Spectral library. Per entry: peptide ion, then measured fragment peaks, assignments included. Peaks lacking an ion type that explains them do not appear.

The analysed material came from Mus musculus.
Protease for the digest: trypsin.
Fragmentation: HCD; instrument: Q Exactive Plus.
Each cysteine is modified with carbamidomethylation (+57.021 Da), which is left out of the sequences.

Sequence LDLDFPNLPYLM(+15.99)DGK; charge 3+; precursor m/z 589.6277
(129.102 553) y1-H2O+
(130.086 267) y1-NH3+
(136.075 490) immonium Y
(147.112 376) y1+
(201.123 461) a2+
(204.134 229) y2+
(229.117 432) b2+
(325.188 189) PNL internal
(344.144 214) DLD internal
(374.209 154) LPY internal
(402.198 164) y4-CH4SO+
(420.202 360) y7++
(457.227 195) b4+
(466.197 147) y4+
(491.213 183) DLDF internal
(515.282 222) y5-CH4SO+
(579.280 315) y5+
(604.292 227) b5+
(636.272 159) PYLM(+15.99)D internal
(678.341 294) y6-CH4SO+
(742.339 334) y6+
(775.398 622) y7-CH4SO+
(839.396 999) y7+
Posterior probability: 99%